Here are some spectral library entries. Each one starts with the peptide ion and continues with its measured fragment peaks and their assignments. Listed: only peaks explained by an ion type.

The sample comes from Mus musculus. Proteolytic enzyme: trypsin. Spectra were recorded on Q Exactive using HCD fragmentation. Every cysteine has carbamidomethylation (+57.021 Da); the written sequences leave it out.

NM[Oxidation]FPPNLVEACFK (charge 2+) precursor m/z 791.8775
120.081 146 imm F
129.102 92 y1-H2O
147.113 59 y1
198.087 47 b2-CH4SO
217.133 56 int(FP-CO)
245.059 118 b2-NH3
245.128 50 int(FP)
262.085 999 b2
309.155 52 int(PPN)
345.155 114 b3-CH4SO
409.153 222 b3
587.799 401 y10 2+
650.349 56 int(PPNLVE)
654.290 116 y5
753.361 73 y6
1077.535 211 y9
1174.592 740 y10
1321.669 125 y11
1322.668 136 y11 iso1
ID confidence: secure, 99%